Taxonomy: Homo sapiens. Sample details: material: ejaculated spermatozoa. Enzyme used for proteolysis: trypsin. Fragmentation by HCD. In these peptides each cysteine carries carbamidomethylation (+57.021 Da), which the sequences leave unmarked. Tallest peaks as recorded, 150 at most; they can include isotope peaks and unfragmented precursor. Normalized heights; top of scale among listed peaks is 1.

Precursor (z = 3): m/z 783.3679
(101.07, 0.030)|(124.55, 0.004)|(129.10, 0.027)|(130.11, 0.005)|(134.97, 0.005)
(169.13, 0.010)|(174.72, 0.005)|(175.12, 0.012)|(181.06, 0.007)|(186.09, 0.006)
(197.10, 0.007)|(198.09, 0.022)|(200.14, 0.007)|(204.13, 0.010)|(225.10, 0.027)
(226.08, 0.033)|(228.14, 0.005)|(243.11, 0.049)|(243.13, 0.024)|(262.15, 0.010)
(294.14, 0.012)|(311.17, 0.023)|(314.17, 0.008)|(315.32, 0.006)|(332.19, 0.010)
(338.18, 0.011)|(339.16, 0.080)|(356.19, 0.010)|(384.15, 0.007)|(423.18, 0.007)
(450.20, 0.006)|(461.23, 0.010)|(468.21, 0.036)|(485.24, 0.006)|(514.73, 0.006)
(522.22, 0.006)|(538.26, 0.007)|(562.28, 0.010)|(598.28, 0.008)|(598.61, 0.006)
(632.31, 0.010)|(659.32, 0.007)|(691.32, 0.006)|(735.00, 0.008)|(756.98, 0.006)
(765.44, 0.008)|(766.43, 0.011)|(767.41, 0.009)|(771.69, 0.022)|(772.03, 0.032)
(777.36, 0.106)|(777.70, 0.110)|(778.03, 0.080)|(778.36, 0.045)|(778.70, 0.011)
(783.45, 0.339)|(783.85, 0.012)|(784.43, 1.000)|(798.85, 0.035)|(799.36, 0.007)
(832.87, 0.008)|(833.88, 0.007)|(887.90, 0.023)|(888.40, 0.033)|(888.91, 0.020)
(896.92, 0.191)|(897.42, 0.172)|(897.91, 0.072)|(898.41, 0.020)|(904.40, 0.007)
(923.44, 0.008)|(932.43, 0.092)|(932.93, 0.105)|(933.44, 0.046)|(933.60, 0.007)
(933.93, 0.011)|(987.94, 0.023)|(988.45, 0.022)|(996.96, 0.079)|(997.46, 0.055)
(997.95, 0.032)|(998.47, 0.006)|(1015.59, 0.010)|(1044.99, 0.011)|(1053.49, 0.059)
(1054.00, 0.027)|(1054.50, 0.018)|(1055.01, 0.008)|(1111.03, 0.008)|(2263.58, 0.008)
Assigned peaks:
ion	m/z
y15²⁺	896.92
y15²⁺ iso1	897.42
prec-H2O³⁺ iso1	777.70
prec-H2O³⁺	777.36
y16²⁺ iso1	932.93
y16²⁺	932.43
b3-NH3	339.16
prec-H2O³⁺ iso2	778.03
y17²⁺	996.96
y15²⁺ iso2	897.91
y18²⁺	1053.49
y17²⁺ iso1	997.46
b2	243.11
y16²⁺ iso2	933.44
prec-H2O³⁺ iso3	778.36
b4-NH3	468.21
y13²⁺	798.85
b2-NH3	226.08
y15-NH3²⁺	888.40
y17²⁺ iso2	997.95
a1	101.07
y1-H2O	129.10
b2-H2O	225.10
y18²⁺ iso1	1054.00
internal LE	243.13
y17-H2O²⁺	987.94
y15-H2O²⁺	887.90
y17-H2O²⁺ iso1	988.45
y15-NH3²⁺ iso1	888.91
y15²⁺ iso3	898.41
y18²⁺ iso2	1054.50
b3-H2O	338.18
y18-NH3²⁺	1044.99
b3	356.19
y10²⁺	632.31
y5	562.28
y3	332.19
y4	461.23
y2	204.13
y16-H2O²⁺	923.44
y18²⁺ iso3	1055.01
y13²⁺ iso1	799.36
b5-H2O	538.26
b4	485.24
internal QG	186.09
y1-H2O iso1	130.11
Best candidate: QNLEAPVMSDRECQKTEQGK
Match confidence: high, 99%
Next best: none close
Elemental formula: C94H158N30O36S2
Theoretical neutral mass: 2347.0896 Da
Mass error: -3.3 ppm
Protein match: Probable inactive serine protease 37 (PRSS37, A4D1T9)
Species: Homo sapiens
Precursor neutral mass: 2347.082 Da
Stretches of unproven order: Q1-N2, P6-V7, M8-D10, R11-K15, G19-K20